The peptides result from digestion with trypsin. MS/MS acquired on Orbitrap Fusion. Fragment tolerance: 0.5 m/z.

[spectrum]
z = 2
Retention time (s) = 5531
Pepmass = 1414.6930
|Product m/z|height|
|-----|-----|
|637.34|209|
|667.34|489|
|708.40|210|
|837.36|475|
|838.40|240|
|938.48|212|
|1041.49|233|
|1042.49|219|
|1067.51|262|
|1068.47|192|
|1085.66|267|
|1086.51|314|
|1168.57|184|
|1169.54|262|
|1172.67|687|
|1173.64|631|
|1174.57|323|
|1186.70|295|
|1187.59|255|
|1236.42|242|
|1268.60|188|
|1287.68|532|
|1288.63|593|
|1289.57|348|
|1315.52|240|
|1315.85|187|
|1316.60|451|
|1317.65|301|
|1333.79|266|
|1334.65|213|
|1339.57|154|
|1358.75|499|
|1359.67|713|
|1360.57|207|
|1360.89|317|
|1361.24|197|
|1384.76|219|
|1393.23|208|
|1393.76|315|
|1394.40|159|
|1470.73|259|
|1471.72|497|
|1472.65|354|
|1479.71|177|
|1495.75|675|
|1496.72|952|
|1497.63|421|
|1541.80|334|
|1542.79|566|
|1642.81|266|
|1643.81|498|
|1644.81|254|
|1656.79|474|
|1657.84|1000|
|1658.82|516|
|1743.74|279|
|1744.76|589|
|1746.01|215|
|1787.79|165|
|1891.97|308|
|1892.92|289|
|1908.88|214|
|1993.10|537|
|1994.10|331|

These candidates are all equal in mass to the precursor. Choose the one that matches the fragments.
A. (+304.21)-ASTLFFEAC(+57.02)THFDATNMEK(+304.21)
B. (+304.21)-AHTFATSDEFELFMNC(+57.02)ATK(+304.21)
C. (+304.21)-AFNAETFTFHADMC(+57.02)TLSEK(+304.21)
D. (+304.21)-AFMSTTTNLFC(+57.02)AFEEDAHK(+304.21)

Final answer: C, (+304.21)-AFNAETFTFHADMC(+57.02)TLSEK(+304.21).

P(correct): 99%
Fragment ions: 1172.67 (y(7)) | 1495.75 (y(10)) | 1173.64 (y(7) iso1) | 1287.68 (y(8)) | 1358.75 (y(9)) | 667.34 (y(3)) | 837.36 (b(5)) | 1656.79 (b(12)) | 1541.80 (b(11)) | 1186.70 (b(8)) | 1743.74 (y(12)) | 1085.66 (b(7)) | 1642.81 (y(11)) | 1333.79 (b(9)) | 1169.54 (b(8)-NH3) | 1067.51 (b(7)-H2O) | 1470.73 (b(10)) | 1187.59 (b(8) iso1) | 838.40 (b(5) iso1) | 1041.49 (y(6)) | 1334.65 (b(9) iso1) | 938.48 (b(6)) | 708.40 (b(4)) | 637.34 (b(3)) | 1168.57 (b(8)-H2O) | 1787.79 (b(13))